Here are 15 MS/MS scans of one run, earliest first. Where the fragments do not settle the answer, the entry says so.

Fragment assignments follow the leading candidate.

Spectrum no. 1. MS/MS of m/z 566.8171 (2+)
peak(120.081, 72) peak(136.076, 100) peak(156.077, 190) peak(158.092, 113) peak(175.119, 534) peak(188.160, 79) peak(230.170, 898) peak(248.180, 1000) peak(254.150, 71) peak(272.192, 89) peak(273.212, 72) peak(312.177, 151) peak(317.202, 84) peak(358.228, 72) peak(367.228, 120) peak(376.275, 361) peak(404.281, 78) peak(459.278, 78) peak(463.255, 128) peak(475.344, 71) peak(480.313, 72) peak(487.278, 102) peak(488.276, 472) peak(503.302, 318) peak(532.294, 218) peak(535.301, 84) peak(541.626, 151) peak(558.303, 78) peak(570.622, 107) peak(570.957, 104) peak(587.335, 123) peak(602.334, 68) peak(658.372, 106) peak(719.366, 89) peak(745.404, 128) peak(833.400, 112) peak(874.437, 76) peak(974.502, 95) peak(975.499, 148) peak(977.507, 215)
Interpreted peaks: 175.119 (y1 +R); 317.202 (b1 +(+229.16)-S); 587.335 (b4 +NGV); 658.372 (b5 +A); 745.404 (b6 +S); 158.092 (y1-NH3); 558.303 (precursor-NH3^2+); 230.170 (tag ion)
Possible peptides:
1. (+229.16)-SNGVASVNR (90%)
Precursor mass error: -0.2 ppm
Explained intensity: 29%
Cleavages seen: 5 of 8

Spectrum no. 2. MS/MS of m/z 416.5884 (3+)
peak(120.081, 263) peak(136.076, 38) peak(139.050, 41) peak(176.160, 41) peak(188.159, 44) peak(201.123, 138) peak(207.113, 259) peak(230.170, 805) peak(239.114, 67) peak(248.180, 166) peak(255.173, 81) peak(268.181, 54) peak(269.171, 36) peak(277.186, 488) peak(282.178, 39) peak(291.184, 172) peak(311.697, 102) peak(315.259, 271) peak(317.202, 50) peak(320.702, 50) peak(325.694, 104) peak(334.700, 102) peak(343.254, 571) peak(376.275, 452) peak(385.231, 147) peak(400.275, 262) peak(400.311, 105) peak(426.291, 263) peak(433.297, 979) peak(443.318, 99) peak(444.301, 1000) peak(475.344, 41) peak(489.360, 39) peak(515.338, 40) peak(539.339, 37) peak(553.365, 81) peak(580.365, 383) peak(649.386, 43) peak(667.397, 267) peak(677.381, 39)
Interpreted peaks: 376.275 (y1 +K(+229.16)); 433.297 (y2 +G); 580.365 (y3 +F); 667.397 (y4 +S); 343.254 (b1 +(+229.16)-I); 444.301 (b2 +T); 291.184 (b3^2+ +H); 334.700 (b4^2+ +S); 649.386 (y4-H2O); 426.291 (b2-H2O); 282.178 (b3-H2O^2+); 325.694 (b4-H2O^2+); 315.259 (a1); 553.365 (a3); 239.114 (int TH); 120.081 (imm(F)); 230.170 (tag ion)
Possible peptides:
1. (+229.16)-ITHSFGK(+229.16) (90%)
Precursor mass error: -0.5 ppm
Explained intensity: 71%
Cleavages seen: 6 of 6

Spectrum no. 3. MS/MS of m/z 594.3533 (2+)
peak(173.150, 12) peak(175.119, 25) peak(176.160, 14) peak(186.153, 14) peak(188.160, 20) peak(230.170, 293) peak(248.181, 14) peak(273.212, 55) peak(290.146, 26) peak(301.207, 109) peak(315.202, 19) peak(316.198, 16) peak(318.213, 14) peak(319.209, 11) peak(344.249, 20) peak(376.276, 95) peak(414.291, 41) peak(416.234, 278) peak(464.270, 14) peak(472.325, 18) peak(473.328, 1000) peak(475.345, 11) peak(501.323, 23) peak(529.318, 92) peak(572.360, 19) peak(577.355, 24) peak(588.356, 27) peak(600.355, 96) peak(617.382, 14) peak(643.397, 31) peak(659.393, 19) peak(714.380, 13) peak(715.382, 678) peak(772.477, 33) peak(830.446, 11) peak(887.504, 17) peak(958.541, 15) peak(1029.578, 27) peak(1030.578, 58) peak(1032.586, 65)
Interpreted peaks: 376.276 (y1 +K(+229.16)); 473.328 (y2 +P); 588.356 (y3 +D); 659.393 (y4 +A); 772.477 (y5 +L); 887.504 (y6 +D); 301.207 (b1 +(+229.16)-A); 416.234 (b2 +D); 529.318 (b3 +L); 600.355 (b4 +A); 715.382 (b5 +D); 273.212 (a1); 501.323 (a3); 572.360 (a4); 230.170 (tag ion)
Possible peptides:
1. (+229.16)-ADLADPK(+229.16) (90%)
Precursor mass error: -3.6 ppm
Explained intensity: 84%
Cleavages seen: 6 of 6

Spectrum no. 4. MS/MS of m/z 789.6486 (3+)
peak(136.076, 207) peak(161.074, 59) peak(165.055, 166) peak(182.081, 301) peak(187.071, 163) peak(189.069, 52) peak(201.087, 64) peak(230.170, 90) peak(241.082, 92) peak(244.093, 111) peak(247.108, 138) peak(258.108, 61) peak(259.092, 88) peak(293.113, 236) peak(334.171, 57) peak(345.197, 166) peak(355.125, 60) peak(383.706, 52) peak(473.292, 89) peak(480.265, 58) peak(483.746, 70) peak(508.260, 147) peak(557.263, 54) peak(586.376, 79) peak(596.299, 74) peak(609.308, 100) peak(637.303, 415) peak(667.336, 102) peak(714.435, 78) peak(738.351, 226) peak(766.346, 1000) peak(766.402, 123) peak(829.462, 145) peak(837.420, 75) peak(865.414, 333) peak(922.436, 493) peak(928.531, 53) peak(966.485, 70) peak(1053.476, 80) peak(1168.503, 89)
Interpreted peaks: 182.081 (y1 +Y); 345.197 (b1 +(+229.16)-D); 508.260 (b2 +Y); 637.303 (b3 +E); 766.346 (b4 +E); 865.414 (b5 +V); 922.436 (b6 +G); 1053.476 (b7 +M); 1168.503 (b8 +D); 293.113 (y2-H2O); 480.265 (a2); 609.308 (a3); 738.351 (a4); 837.420 (a5); 161.074 (int GM-CO); 187.071 (int GE); 189.069 (int GM); 201.087 (int AE); 241.082 (int EE-H2O); 244.093 (int GEG); 258.108 (int EGA); 259.092 (int EE); 136.076 (imm(Y)); 230.170 (tag ion)
Possible peptides:
1. (+229.16)-DYEEVGMDSGDGEGEGAEEY (90%)
Precursor mass error: +0.9 ppm
Explained intensity: 77%
Cleavages seen: 9 of 19

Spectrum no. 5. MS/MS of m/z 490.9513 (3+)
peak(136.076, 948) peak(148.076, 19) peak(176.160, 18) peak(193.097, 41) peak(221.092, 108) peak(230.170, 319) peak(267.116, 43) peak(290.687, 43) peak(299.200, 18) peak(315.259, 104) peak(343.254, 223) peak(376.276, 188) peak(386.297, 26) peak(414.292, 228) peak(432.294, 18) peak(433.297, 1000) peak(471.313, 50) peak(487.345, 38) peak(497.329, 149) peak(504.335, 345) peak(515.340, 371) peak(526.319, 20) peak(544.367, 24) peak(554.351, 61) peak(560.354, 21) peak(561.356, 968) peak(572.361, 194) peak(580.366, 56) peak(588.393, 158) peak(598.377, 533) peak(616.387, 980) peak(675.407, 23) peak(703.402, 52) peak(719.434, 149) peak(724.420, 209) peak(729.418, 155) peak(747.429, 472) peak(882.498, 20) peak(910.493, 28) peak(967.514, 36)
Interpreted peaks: 376.276 (y1 +K(+229.16)); 433.297 (y2 +G); 504.335 (y3 +A); 561.356 (y4 +G); 724.420 (y5 +Y); 343.254 (b1 +(+229.16)-I); 414.292 (b2 +A); 515.340 (b3 +T); 616.387 (b4 +T); 747.429 (b5 +M); 910.493 (b6 +Y); 967.514 (b7 +G); 497.329 (b3-H2O); 598.377 (b4-H2O); 729.418 (b5-H2O); 315.259 (a1); 386.297 (a2); 487.345 (a3); 588.393 (a4); 719.434 (a5); 882.498 (a6); 193.097 (int YG-CO); 221.092 (int YG); 136.076 (imm(Y)); 230.170 (tag ion)
Possible peptides:
1. (+229.16)-IATTMYGAGK(+229.16) (99%)
Precursor mass error: +0.2 ppm
Explained intensity: 92%
Cleavages seen: 9 of 9

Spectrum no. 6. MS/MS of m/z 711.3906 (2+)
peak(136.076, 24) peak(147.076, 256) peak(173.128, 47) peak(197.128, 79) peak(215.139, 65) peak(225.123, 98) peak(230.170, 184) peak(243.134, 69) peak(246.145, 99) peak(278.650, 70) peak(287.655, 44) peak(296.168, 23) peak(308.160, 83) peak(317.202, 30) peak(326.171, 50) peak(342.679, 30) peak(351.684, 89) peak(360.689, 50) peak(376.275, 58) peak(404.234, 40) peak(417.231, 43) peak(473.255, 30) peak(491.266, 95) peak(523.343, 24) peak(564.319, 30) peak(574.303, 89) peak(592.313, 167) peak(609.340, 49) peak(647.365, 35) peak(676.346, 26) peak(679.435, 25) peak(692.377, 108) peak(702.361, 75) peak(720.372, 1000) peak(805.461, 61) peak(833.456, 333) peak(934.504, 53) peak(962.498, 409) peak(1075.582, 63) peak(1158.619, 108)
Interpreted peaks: 147.076 (y1 +Q); 246.145 (y2 +V); 317.202 (b1 +(+229.16)-S); 404.234 (b2 +S); 491.266 (b3 +S); 592.313 (b4 +T); 720.372 (b5 +Q); 833.456 (b6 +I); 962.498 (b7 +E); 1075.582 (b8 +L); 473.255 (b3-H2O); 574.303 (b4-H2O); 702.361 (b5-H2O); 1158.619 (b9-H2O); 564.319 (a4); 692.377 (a5); 805.461 (a6); 934.504 (a7); 197.128 (int LT-H2O); 215.139 (int LT); 225.123 (int IE-H2O); 243.134 (int IE); 230.170 (tag ion)
Possible peptides:
1. (+229.16)-SSSTQIELTVQ (99%)
Precursor mass error: +3.8 ppm
Explained intensity: 82%
Cleavages seen: 10 of 10

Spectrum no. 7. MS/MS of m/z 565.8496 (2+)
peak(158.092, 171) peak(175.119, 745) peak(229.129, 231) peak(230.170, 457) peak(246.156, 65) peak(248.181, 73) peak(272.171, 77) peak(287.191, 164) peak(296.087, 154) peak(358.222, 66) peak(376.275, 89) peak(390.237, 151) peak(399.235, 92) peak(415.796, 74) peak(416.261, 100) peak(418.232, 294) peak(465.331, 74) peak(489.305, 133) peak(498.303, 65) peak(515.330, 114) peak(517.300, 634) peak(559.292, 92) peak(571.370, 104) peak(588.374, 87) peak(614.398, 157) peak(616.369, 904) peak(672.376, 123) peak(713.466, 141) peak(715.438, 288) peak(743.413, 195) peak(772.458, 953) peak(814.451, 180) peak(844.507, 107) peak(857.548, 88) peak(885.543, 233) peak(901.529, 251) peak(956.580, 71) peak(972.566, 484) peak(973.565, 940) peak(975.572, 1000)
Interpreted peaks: 175.119 (y1 +R); 246.156 (y2 +A); 416.261 (y4 +GL); 515.330 (y5 +V); 614.398 (y6 +V); 713.466 (y7 +V); 844.507 (y8 +M); 287.191 (b1 +(+229.16)-G); 418.232 (b2 +M); 517.300 (b3 +V); 616.369 (b4 +V); 715.438 (b5 +V); 772.458 (b6 +G); 885.543 (b7 +L); 956.580 (b8 +A); 158.092 (y1-NH3); 229.129 (y2-NH3); 399.235 (y4-NH3); 498.303 (y5-NH3); 390.237 (a2); 489.305 (a3); 588.374 (a4); 857.548 (a7); 230.170 (tag ion)
Possible peptides:
1. (+229.16)-GMVVVGLAR (99%)
Precursor mass error: +0.2 ppm
Explained intensity: 62%
Cleavages seen: 8 of 8

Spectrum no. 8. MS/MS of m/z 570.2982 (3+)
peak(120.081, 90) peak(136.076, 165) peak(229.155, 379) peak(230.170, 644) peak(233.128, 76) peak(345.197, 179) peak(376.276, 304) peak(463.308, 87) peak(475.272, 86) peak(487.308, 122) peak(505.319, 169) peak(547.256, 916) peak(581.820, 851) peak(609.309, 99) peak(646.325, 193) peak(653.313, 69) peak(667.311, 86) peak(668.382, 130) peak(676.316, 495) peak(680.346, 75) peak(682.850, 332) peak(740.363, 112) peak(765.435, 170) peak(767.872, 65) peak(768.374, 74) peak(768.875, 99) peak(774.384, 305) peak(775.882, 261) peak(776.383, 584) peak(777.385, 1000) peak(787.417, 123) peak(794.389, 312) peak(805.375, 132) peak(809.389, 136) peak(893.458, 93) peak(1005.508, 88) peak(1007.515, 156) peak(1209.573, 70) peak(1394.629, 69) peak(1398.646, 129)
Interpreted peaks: nothing assigned
Possible peptides: unidentified

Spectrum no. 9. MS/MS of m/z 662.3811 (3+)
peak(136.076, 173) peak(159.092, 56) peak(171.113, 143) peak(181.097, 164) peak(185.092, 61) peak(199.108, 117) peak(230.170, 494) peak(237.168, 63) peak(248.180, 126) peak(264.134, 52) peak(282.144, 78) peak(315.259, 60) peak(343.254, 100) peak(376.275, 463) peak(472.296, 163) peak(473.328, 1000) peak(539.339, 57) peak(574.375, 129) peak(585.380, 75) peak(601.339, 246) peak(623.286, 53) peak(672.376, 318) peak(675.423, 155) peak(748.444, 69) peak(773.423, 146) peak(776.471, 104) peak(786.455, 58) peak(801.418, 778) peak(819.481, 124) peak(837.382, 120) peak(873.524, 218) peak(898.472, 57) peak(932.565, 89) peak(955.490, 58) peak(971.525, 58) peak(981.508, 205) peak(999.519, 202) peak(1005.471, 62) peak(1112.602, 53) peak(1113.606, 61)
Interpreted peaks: 376.275 (y1 +K(+229.16)); 473.328 (y2 +P); 237.168 (y2^2+); 574.375 (y3 +T); 675.423 (y4 +T); 776.471 (y5 +T); 873.524 (y6 +P); 343.254 (b1 +(+229.16)-L); 472.296 (b2 +E); 601.339 (b3 +E); 672.376 (b4 +A); 801.418 (b5 +E); 898.472 (b6 +P); 999.519 (b7 +T); 1112.602 (b8 +L); 981.508 (b7-H2O); 315.259 (a1); 773.423 (a5); 971.525 (a7); 171.113 (int PT-CO); 181.097 (int PT-H2O); 199.108 (int PT); 230.170 (tag ion); 1113.606 (b8 isotope)
Possible peptides:
1. (+229.16)-LEEAEPTLPTTTPK(+229.16) (99%)
Precursor mass error: +4.1 ppm
Explained intensity: 81%
Cleavages seen: 13 of 13

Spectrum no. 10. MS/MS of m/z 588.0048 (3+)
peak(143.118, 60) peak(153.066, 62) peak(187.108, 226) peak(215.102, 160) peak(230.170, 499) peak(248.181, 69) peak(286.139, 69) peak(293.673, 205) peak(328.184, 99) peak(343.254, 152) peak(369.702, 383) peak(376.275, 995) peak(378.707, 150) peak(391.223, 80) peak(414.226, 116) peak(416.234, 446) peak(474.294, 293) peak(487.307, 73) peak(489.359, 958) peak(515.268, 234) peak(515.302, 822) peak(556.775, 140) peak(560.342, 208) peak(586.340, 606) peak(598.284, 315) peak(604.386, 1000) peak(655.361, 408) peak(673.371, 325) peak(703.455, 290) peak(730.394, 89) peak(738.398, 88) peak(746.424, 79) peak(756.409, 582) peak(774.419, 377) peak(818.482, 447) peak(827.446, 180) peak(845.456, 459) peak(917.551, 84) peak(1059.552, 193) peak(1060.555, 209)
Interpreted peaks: 376.275 (y1 +K(+229.16)); 489.359 (y2 +L); 604.386 (y3 +D); 703.455 (y4 +V); 818.482 (y5 +D); 917.551 (y6 +V); 416.234 (b2 +(+229.16)-AD); 515.302 (b3 +V); 586.340 (b4 +A); 673.371 (b5 +S); 774.419 (b6 +T); 845.456 (b7 +A); 1059.552 (b9 +VD); 655.361 (b5-H2O); 756.409 (b6-H2O); 827.446 (b7-H2O); 487.307 (a3); 746.424 (a6); 187.108 (int DV-CO); 215.102 (int DV); 286.139 (int DVA); 328.184 (int VDL); 230.170 (tag ion); 1060.555 (b9 isotope)
Possible peptides:
1. (+229.16)-ADVASTAVDVDLK(+229.16) (99%)
Precursor mass error: -0.0 ppm
Explained intensity: 78%
Cleavages seen: 11 of 12

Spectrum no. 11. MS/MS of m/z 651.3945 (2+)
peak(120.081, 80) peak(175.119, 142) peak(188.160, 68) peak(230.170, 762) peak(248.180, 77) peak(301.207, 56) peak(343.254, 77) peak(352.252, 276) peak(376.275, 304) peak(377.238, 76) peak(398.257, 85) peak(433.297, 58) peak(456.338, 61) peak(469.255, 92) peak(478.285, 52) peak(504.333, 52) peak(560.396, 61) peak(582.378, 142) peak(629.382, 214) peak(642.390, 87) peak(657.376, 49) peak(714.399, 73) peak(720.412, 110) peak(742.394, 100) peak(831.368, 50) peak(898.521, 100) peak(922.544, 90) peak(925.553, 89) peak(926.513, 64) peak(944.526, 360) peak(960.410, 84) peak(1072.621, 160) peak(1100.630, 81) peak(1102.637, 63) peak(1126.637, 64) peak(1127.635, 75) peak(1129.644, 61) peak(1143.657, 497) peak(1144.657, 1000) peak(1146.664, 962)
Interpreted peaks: 376.275 (y1 +K(+229.16)); 925.553 (y6); 377.238 (b1 +(+229.16)-F); 478.285 (b2 +T); 926.513 (b6); 898.521 (a6); 642.390 (precursor-H2O^2+); 120.081 (imm(F)); 230.170 (tag ion)
Possible peptides:
1. (+229.16)-FTITAYK(+229.16) (30%)

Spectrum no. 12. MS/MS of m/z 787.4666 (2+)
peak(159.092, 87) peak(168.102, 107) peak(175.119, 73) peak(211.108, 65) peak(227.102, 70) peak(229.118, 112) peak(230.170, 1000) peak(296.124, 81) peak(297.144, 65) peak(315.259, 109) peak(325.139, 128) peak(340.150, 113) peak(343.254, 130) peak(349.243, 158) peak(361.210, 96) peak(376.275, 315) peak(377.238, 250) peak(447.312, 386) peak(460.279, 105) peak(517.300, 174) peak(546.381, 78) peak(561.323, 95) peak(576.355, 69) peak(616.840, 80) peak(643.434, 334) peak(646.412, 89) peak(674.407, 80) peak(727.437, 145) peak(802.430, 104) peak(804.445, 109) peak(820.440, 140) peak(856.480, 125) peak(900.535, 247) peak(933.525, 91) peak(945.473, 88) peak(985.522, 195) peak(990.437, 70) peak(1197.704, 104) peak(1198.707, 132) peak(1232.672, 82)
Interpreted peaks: 376.275 (y1 +K(+229.16)); 447.312 (y2 +A); 576.355 (y3 +E); 900.535 (y6 +PNL); 1197.704 (y9 +PSL); 377.238 (b1 +(+229.16)-F); 561.323 (b3 +PS); 674.407 (b4 +L); 349.243 (a1); 646.412 (a4); 230.170 (tag ion); 1198.707 (y9 isotope)
Possible peptides:
1. (+229.16)-FPSLPNLEAK(+229.16) (70%)

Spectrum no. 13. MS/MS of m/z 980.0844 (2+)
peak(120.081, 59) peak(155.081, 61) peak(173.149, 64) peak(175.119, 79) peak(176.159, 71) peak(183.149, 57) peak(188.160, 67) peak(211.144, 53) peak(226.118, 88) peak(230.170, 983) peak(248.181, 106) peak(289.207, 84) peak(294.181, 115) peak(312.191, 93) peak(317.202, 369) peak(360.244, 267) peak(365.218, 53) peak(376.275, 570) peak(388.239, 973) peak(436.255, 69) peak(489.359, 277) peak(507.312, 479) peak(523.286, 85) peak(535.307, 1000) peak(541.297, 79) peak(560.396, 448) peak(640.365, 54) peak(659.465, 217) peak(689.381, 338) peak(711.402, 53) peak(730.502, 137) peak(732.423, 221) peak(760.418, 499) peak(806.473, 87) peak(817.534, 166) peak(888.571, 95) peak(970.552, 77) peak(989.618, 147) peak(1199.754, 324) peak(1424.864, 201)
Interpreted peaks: 376.275 (y1 +K(+229.16)); 489.359 (y2 +L); 560.396 (y3 +A); 659.465 (y4 +V); 730.502 (y5 +A); 817.534 (y6 +S); 888.571 (y7 +A); 989.618 (y8 +T); 1199.754 (y10 +PL); 1424.864 (y13 +PGA); 317.202 (b1 +(+229.16)-S); 388.239 (b2 +A); 535.307 (b3 +F); 689.381 (b5 +PG); 760.418 (b6 +A); 970.552 (b8 +PL); 289.207 (a1); 360.244 (a2); 507.312 (a3); 732.423 (a6); 155.081 (int PG); 183.149 (int PL-CO); 211.144 (int PL); 226.118 (int PGA); 294.181 (int PLT-H2O); 312.191 (int PLT); 436.255 (int PGAPL); 541.297 (int PLTASA); 120.081 (imm(F)); 230.170 (tag ion)
Possible peptides:
1. (+229.16)-SAFPGAPLTASAVALK(+229.16) (99%)
Precursor mass error: -3.3 ppm
Explained intensity: 92%
Cleavages seen: 13 of 15

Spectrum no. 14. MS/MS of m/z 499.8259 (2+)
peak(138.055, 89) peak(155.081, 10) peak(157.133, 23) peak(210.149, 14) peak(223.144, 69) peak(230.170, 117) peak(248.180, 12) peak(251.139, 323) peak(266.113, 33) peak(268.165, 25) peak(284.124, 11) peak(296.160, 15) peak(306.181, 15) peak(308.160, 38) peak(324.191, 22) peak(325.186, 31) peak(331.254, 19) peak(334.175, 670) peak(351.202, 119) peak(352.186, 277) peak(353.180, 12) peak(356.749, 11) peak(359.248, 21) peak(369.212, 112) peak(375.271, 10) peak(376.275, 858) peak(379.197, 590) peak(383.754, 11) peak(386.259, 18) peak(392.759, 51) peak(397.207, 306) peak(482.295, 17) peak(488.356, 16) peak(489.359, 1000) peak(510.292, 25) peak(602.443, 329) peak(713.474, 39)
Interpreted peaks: 376.275 (y1 +K(+229.16)); 489.359 (y2 +I); 602.443 (y3 +I); 397.207 (b4); 510.292 (b5 +I); 359.248 (y1-NH3); 379.197 (b4-H2O); 369.212 (a4); 482.295 (a5); 230.170 (tag ion)
Possible peptides:
1. (+42.01)-PIGSIIK(+229.16) (30%)

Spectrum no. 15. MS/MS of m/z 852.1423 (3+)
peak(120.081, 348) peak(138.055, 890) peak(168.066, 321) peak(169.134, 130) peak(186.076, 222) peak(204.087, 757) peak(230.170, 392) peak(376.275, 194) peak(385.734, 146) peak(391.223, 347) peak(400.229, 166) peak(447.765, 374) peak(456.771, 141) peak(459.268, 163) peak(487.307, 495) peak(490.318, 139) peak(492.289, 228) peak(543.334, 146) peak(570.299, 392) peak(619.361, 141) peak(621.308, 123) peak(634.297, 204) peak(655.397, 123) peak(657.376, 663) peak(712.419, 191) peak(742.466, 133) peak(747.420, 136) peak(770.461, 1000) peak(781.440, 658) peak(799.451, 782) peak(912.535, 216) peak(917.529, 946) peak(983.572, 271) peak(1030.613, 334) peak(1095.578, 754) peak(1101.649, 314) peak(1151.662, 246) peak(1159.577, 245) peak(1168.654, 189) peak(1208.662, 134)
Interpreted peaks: 634.297 (y5); 1159.577 (y10); 487.307 (b3 +(+229.16)-SGL); 655.397 (b5 +PA); 712.419 (b6 +G); 799.451 (b7 +S); 912.535 (b8 +L); 983.572 (b9 +A); 570.299 (y5-CH4SO); 1095.578 (y10-CH4SO); 1208.662 (y11-CH4SO); 781.440 (b7-H2O); 1151.662 (b11-H2O); 230.170 (tag ion)
Possible peptides:
1. (+229.16)-SGLPAGSLAVSILPVTLDTPM(+15.99)NR (90%)
Precursor mass error: +0.5 ppm
Explained intensity: 37%
Cleavages seen: 8 of 22

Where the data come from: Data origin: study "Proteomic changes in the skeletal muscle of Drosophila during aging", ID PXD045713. Organism of origin: Drosophila melanogaster. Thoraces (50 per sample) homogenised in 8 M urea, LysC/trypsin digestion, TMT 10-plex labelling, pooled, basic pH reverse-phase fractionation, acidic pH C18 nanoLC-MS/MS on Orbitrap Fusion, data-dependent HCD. For digestion, trypsin was used. Acquisition details: instrument Orbitrap Fusion, fragmentation HCD.